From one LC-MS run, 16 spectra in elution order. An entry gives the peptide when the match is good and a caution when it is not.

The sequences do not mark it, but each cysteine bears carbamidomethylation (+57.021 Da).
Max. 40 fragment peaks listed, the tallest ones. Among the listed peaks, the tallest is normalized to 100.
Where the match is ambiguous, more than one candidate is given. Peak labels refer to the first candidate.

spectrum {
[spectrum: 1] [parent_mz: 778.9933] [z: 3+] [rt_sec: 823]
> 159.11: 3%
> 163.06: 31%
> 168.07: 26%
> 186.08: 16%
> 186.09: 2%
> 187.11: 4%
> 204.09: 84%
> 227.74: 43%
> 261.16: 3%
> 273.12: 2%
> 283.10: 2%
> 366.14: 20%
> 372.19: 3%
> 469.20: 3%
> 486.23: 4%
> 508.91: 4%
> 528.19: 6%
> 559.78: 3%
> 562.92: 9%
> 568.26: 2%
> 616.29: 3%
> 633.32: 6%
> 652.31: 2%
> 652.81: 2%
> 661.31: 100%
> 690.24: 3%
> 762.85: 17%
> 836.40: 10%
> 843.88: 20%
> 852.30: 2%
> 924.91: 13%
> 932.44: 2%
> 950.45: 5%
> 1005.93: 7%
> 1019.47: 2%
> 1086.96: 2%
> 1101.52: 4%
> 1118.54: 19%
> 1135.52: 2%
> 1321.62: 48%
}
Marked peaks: a2 159.11 | oxonium HexNAc-2H2O 168.07 | oxonium HexNAc-H2O 186.08 | internal GQ 186.09 | b2 187.11 | oxonium HexNAc 204.09 | y2 261.16 | internal SGQ 273.12 | oxonium HexHexNAc 366.14 | b4 372.19 | b5-17 469.20 | b5 486.23 | Y2^3+ 508.91 | oxonium Hex2HexNAc 528.19 | Y0^2+ 559.78 | Y3^3+ 562.92 | y6-17 616.29 | y6 633.32 | Y1^2+ 661.31 | Y2^2+ 762.85 | Y3^2+ 843.88 | Y4^2+ 924.91 | y9 932.44 | Y5^2+ 1005.93 | y10 1019.47 | Y0 1118.54 | Y1 1321.62
Possible identities:
* VSGQNPTSSN(HexNAc2Hex5)K (90%)

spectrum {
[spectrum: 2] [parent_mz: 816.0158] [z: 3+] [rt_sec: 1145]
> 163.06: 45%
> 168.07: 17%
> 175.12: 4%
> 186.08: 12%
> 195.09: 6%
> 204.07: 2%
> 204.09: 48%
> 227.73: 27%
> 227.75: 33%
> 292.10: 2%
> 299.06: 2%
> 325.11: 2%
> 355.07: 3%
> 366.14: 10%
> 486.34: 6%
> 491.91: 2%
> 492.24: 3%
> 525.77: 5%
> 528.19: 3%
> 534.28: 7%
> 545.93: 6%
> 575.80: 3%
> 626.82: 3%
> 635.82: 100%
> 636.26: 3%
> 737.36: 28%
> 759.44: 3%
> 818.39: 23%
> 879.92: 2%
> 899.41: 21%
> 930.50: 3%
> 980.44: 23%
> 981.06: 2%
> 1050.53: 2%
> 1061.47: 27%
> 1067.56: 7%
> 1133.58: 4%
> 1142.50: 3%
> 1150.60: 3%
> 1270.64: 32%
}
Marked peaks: oxonium HexNAc-2H2O 168.07 | y1 175.12 | oxonium HexNAc-H2O 186.08 | b2 195.09 | oxonium HexNAc 204.09 | b3-17 292.10 | oxonium HexHexNAc 366.14 | y4 486.34 | Y2^3+ 491.91 | Y2^3+ isotope 492.24 | oxonium Hex2HexNAc 528.19 | Y0^2+ 534.28 | Y3^3+ 545.93 | Y1^2+ 635.82 | Y2^2+ 737.36 | y7 759.44 | Y3^2+ 818.39 | Y4^2+ 899.41 | y9 930.50 | Y5^2+ 980.44 | Y0 1067.56 | Y1 1270.64
Possible identities:
* HGN(HexNAc2Hex6)ASDVVLR (90%)

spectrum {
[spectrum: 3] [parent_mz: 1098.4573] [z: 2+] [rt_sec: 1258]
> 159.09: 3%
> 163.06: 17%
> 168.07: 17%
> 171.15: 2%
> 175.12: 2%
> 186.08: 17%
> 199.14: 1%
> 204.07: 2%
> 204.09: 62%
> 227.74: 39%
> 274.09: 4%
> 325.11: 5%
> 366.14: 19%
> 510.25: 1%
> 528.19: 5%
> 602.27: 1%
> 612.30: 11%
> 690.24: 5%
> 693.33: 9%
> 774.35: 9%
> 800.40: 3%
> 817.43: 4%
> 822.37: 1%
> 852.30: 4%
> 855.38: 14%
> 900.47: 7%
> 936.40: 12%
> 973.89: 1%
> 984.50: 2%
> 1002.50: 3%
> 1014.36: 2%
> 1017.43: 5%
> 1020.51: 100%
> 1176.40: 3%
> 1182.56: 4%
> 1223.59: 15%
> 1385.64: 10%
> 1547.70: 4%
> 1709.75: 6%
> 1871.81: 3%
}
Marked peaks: imm W 159.09 | oxonium HexNAc-2H2O 168.07 | a2 171.15 | y1 175.12 | oxonium HexNAc-H2O 186.08 | b2 199.14 | oxonium HexNAc 204.09 | oxonium HexHexNAc 366.14 | oxonium Hex2HexNAc 528.19 | y5-17 602.27 | Y2^2+ 612.30 | Y3^2+ 693.33 | Y4^2+ 774.35 | Y0 817.43 | Y5^2+ 855.38 | Y1 1020.51 | Y2 1223.59 | Y3 1385.64 | Y4 1547.70 | Y5 1709.75
Possible identities:
* VVWN(HexNAc2Hex6)GSR (90%)

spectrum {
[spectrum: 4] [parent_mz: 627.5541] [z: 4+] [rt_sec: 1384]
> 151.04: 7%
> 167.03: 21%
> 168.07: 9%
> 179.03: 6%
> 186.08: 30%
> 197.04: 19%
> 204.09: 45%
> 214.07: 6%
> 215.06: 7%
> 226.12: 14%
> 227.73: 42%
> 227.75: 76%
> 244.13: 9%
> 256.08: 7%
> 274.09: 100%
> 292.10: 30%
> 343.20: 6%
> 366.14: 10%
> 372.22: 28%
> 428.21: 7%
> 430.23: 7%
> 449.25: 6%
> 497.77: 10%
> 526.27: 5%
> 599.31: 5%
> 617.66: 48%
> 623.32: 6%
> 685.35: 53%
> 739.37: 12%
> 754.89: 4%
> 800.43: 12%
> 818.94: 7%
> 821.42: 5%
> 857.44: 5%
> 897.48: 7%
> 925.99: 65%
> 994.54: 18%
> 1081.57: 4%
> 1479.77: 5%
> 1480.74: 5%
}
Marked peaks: oxonium HexNAc-2H2O 168.07 | oxonium HexNAc-H2O 186.08 | oxonium HexNAc 204.09 | internal PQ 226.12 | internal DK 244.13 | oxonium NeuAc-H2O 274.09 | oxonium NeuAc 292.10 | b3 343.20 | oxonium HexHexNAc 366.14 | y3 372.22 | internal DKSP 428.21 | b4 430.23 | y8^2+ 449.25 | y9^2+ 497.77 | b10^2+ 526.27 | Y0^3+ 617.66 | internal PPPSML 623.32 | Y1^3+ 685.35 | y14^2+ 754.89 | y7 800.43 | y15^2+ 818.94 | b8 857.44 | y8 897.48 | Y0^2+ 925.99 | y9 994.54 | y10 1081.57
Possible identities:
* VDKSPDKSPPPSMLPQK + O-linked sugar of composition HexNAc1Hex1NeuAc1 (+656.228 Da) (site open) (90%)

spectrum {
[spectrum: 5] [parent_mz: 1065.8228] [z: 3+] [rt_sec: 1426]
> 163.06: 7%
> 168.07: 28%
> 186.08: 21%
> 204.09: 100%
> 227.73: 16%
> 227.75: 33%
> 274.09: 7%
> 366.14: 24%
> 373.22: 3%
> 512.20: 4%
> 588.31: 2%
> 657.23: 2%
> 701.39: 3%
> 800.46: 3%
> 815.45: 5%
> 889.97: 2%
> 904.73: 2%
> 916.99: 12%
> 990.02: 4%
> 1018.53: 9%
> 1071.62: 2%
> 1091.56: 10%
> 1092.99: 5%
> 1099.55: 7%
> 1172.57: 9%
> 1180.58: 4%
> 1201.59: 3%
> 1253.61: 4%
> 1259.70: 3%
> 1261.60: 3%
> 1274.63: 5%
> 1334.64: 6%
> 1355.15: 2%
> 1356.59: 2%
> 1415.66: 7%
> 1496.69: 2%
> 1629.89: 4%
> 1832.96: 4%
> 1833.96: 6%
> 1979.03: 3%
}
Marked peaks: oxonium HexNAc-2H2O 168.07 | oxonium HexNAc-H2O 186.08 | oxonium HexNAc 204.09 | oxonium HexHexNAc 366.14 | y3 373.22 | oxonium HexHexNAcFuc 512.20 | y5 588.31 | y6 701.39 | y7 800.46 | Y0^2+ 815.45 | Y1^2+ 916.99 | Y1+Fuc^2+ 990.02 | Y2^2+ 1018.53 | y10 1071.62 | Y2+Fuc^2+ 1091.56 | Y3^2+ 1099.55 | Y4^2+ 1180.58 | y12 1259.70 | Y5^2+ 1261.60 | Y0 1629.89 | Y1 1832.96 | Y1 isotope 1833.96 | Y1+Fuc 1979.03
Possible identities:
* GKANSTGTLVITNPTR plus an N-glycan near 1566 Da; its composition is open (90%)

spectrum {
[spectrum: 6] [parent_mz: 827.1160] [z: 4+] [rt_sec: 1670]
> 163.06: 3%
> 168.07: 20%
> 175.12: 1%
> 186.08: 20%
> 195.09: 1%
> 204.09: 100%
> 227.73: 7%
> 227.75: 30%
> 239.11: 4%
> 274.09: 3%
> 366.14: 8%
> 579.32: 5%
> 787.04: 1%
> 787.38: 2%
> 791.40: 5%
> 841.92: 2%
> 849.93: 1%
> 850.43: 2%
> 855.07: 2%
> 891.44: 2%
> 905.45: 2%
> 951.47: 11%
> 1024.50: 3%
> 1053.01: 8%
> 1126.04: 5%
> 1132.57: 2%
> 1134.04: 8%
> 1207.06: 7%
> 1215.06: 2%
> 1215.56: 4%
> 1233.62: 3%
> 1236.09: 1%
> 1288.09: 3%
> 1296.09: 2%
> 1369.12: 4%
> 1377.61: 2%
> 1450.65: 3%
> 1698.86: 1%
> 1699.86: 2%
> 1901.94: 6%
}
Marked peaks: oxonium HexNAc-2H2O 168.07 | y1 175.12 | oxonium HexNAc-H2O 186.08 | oxonium HexNAc 204.09 | b2 239.11 | oxonium HexHexNAc 366.14 | y4 579.32 | y6 791.40 | Y0^2+ 849.93 | Y0^2+ isotope 850.43 | y7 905.45 | Y1^2+ 951.47 | Y1+Fuc^2+ 1024.50 | Y2^2+ 1053.01 | Y2+Fuc^2+ 1126.04 | y9 1132.57 | Y3^2+ 1134.04 | Y4^2+ 1215.06 | Y4^2+ isotope 1215.56 | b11 1233.62 | Y5^2+ 1296.09 | Y0 1698.86 | Y0 isotope 1699.86 | Y1 1901.94
Possible identities:
* THNLTNLNPDLQYR plus an N-glycan near 1607 Da; its composition is open (90%)

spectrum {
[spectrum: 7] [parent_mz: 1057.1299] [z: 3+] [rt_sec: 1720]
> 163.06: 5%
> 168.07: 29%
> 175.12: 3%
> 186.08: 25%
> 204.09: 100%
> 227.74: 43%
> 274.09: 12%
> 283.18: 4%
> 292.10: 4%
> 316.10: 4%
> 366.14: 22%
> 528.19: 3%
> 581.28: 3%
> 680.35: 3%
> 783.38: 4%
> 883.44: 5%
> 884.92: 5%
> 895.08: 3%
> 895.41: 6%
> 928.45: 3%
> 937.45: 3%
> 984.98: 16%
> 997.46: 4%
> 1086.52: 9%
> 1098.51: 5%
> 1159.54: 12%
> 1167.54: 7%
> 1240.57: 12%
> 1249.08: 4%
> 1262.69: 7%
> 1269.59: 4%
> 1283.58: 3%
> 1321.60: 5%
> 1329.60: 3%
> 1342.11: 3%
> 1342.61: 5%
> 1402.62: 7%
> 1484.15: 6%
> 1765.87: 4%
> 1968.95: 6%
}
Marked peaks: oxonium HexNAc-2H2O 168.07 | y1 175.12 | oxonium HexNAc-H2O 186.08 | oxonium HexNAc 204.09 | internal PGK 283.18 | oxonium HexHexNAc 366.14 | oxonium Hex2HexNAc 528.19 | y4 581.28 | y5 680.35 | y14^2+ 783.38 | Y0^2+ 883.44 | Y1^2+ 984.98 | y8 997.46 | b11 1086.52 | y9 1098.51 | Y2+Fuc^2+ 1159.54 | Y3^2+ 1167.54 | y11 1283.58 | Y5^2+ 1329.60 | Y0 1765.87 | Y1 1968.95
Possible identities:
* ISPGKNATGMEVGWYR carrying about 1404 Da of N-glycan of unsettled composition (90%)

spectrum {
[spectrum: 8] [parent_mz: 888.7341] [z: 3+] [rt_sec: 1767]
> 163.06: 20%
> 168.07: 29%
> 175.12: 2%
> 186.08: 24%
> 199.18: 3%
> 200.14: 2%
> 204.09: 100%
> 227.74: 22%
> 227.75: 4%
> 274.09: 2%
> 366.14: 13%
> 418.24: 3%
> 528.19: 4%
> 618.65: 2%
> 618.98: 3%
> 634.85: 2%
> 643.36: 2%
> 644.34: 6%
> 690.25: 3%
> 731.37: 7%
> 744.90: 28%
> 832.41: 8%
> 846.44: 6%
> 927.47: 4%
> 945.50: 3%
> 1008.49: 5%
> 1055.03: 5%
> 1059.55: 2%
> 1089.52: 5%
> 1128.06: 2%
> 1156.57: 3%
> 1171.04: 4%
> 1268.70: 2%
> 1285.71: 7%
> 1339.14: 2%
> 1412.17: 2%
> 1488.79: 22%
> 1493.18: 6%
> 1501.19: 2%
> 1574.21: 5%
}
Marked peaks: oxonium HexNAc-2H2O 168.07 | y1 175.12 | oxonium HexNAc-H2O 186.08 | a2 199.18 | oxonium HexNAc 204.09 | oxonium HexHexNAc 366.14 | y4 418.24 | oxonium Hex2HexNAc 528.19 | Y3^3+ 618.65 | Y3^3+ isotope 618.98 | Y0^2+ 643.36 | y6 644.34 | y7 731.37 | Y1^2+ 744.90 | y8 832.41 | Y2^2+ 846.44 | Y3^2+ 927.47 | y9 945.50 | Y4^2+ 1008.49 | y10 1059.55 | Y5^2+ 1089.52 | Y0 1285.71 | Y1 1488.79
Possible identities:
* LLN(HexNAc2Hex6)LTSPEATAR (90%)

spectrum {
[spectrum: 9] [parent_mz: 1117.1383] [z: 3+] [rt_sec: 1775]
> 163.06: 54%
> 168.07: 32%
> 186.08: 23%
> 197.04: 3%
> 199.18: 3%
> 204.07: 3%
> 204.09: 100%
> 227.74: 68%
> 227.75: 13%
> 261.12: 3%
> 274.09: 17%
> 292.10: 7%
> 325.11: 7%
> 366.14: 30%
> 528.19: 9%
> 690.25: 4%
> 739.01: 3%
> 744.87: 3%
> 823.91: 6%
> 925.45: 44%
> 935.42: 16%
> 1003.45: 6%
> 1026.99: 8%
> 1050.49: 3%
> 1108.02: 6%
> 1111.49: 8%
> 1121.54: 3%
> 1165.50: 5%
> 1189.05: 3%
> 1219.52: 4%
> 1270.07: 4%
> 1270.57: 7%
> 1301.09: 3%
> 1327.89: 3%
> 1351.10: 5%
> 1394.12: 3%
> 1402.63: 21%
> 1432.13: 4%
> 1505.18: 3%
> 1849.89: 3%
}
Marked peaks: no ion series assigned
Possible identities: unassigned

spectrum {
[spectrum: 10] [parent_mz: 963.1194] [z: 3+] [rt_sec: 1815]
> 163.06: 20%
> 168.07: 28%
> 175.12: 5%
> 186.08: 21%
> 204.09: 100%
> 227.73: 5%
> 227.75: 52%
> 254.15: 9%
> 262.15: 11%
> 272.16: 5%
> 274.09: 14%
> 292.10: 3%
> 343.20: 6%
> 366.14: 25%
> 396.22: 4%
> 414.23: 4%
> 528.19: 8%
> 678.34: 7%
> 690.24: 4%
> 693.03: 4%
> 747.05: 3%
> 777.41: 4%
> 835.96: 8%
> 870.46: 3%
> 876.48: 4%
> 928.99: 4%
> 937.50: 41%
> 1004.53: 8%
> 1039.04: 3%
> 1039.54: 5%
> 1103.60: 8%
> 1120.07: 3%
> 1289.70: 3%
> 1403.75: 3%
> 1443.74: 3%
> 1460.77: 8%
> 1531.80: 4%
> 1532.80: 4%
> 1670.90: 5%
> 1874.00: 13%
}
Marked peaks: oxonium HexNAc-2H2O 168.07 | y1 175.12 | oxonium HexNAc-H2O 186.08 | oxonium HexNAc 204.09 | b3-18 254.15 | y2 262.15 | b3 272.16 | b4 343.20 | oxonium HexHexNAc 366.14 | b5-18 396.22 | b5 414.23 | oxonium Hex2HexNAc 528.19 | Y2^3+ 693.03 | Y3^3+ 747.05 | Y0^2+ 835.96 | b10 870.46 | Y1^2+ 937.50 | Y2^2+ 1039.04 | Y2^2+ isotope 1039.54 | Y3^2+ 1120.07 | Y1 1874.00
Possible identities:
* ATVAAGNSVVQVVNVSR, glycosylated (about 1216 Da of glycan, composition uncertain) (90%)

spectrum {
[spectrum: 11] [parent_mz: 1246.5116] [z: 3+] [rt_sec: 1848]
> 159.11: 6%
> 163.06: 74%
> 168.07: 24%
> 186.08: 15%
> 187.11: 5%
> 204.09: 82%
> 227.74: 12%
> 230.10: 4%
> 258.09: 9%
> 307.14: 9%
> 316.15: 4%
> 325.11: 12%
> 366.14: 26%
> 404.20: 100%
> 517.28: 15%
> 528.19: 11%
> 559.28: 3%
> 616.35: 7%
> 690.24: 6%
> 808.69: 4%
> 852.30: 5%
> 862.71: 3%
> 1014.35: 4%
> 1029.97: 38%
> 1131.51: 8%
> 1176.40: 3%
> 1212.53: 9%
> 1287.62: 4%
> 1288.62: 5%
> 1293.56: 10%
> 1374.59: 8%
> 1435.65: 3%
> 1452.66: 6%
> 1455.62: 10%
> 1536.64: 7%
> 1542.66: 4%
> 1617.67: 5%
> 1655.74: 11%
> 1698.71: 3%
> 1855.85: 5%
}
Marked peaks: a2 159.11 | oxonium HexNAc-2H2O 168.07 | oxonium HexNAc-H2O 186.08 | b2 187.11 | oxonium HexNAc 204.09 | internal PC-28 230.10 | internal PC 258.09 | y2 307.14 | b3 316.15 | oxonium HexHexNAc 366.14 | y3 404.20 | y4 517.28 | oxonium Hex2HexNAc 528.19 | y5 616.35 | Y3^3+ 808.69 | Y4^3+ 862.71 | Y1^2+ 1029.97 | Y2^2+ 1131.51 | Y3^2+ 1212.53 | Y4^2+ 1293.56 | Y5^2+ 1374.59 | b13-17 1435.65 | b13 1452.66 | Y0 1855.85
Possible identities:
* SVEFTSCNDTVVIPCK plus an N-glycan near 1882 Da; its composition is open (90%)

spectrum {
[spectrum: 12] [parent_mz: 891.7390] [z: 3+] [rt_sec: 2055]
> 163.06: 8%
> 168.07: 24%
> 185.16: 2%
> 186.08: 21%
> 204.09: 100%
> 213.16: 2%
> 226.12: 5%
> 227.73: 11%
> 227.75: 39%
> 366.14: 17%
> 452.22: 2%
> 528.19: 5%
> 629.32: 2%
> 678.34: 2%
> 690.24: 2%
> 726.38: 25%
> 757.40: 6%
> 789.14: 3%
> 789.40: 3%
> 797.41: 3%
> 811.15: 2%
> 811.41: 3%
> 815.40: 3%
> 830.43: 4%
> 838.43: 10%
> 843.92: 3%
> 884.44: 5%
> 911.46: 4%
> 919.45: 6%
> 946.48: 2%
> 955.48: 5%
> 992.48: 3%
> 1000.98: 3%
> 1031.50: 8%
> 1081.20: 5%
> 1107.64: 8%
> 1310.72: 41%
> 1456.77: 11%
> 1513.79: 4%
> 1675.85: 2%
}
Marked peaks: no ion series assigned
Possible identities: unidentified

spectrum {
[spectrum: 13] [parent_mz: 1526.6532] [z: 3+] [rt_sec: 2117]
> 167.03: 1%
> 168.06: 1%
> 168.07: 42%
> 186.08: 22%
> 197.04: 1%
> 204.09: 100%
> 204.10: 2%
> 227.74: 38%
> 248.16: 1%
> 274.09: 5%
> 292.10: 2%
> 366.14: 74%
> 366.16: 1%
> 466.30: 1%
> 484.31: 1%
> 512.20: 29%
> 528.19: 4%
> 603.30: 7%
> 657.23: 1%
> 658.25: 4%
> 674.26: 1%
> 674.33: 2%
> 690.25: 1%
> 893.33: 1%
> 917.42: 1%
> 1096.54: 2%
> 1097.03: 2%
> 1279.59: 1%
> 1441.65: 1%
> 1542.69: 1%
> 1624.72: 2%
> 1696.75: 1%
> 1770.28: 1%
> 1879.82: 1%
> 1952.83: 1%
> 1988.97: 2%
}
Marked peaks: oxonium HexNAc-2H2O 168.07 | oxonium HexNAc-H2O 186.08 | oxonium HexNAc 204.09 | y2 248.16 | oxonium HexHexNAc 366.14 | b5-18 466.30 | b5 484.31 | oxonium HexHexNAcFuc 512.20 | oxonium Hex2HexNAc 528.19 | y5 603.30 | y6 674.33 | y8 917.42 | Y1^2+ 1096.54 | Y1^2+ isotope 1097.03 | Y0 1988.97
Possible identities:
* AVISLLNETMNEAPEETK with an N-glycan of about 2588 Da, composition not settled, taking the precursor as the M+1 isotope peak (90%)

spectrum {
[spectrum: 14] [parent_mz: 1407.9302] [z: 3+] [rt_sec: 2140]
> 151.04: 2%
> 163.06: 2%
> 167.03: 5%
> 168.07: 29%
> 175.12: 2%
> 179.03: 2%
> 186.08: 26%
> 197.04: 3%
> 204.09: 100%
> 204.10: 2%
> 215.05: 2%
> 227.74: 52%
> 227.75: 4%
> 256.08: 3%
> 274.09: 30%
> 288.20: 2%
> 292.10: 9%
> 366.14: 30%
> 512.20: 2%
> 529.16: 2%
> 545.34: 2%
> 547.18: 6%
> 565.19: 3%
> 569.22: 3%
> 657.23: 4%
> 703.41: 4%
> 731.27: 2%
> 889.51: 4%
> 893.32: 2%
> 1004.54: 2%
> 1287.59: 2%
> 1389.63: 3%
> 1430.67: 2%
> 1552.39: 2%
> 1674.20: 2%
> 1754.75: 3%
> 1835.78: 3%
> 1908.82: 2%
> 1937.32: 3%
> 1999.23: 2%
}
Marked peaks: no ion series assigned
Possible identities: none found

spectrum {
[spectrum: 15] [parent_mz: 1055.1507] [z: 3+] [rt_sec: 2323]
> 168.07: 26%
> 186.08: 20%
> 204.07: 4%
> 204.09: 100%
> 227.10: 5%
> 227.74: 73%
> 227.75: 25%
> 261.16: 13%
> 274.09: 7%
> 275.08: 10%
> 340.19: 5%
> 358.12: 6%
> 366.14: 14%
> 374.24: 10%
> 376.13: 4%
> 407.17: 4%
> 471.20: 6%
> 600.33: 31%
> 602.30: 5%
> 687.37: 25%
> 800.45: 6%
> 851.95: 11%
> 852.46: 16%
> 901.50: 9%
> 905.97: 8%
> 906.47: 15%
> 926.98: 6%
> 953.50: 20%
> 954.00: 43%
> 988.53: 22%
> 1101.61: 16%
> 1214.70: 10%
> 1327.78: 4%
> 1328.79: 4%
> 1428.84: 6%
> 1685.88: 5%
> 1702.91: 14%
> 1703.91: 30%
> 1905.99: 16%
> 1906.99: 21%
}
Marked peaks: oxonium HexNAc-2H2O 168.07 | oxonium HexNAc-H2O 186.08 | oxonium HexNAc 204.09 | internal PE 227.10 | y3 261.16 | b2 275.08 | internal PEL 340.19 | b3-18 358.12 | oxonium HexHexNAc 366.14 | y4 374.24 | b3 376.13 | b4-18 471.20 | y6 600.33 | b5 602.30 | y7 687.37 | y8 800.45 | Y0^2+ 851.95 | Y0^2+ isotope 852.46 | y9 901.50 | Y1^2+ 953.50 | Y1^2+ isotope 954.00 | y10 988.53 | y11 1101.61 | y12 1214.70 | y13 1327.78 | y13 isotope 1328.79 | y14 1428.84 | Y0 1702.91 | Y1 1905.99 | Y1 isotope 1906.99
Possible identities:
* NCTLLLSTLSPELGGK plus an N-glycan near 1461 Da; its composition is open (90%)

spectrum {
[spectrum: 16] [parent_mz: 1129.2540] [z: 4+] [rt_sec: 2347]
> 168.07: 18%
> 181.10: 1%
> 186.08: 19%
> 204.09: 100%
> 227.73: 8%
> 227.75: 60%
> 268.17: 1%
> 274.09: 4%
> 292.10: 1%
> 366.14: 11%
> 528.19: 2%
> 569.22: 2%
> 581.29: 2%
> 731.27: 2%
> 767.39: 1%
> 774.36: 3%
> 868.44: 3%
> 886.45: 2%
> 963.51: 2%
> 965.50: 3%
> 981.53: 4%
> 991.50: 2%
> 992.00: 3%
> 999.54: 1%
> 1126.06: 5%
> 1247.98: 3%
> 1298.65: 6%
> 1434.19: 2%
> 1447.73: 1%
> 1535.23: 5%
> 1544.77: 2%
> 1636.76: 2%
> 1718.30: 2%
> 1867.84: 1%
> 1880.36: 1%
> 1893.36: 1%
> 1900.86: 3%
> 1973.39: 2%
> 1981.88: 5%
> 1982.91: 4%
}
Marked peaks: no ion series assigned
Possible identities: no confident match

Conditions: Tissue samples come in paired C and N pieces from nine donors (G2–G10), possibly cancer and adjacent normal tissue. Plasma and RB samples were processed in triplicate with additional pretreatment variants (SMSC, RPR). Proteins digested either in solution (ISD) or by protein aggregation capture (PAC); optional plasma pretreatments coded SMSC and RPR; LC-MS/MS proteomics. Cleavage enzyme: trypsin. Ion dissociation was performed by HCD.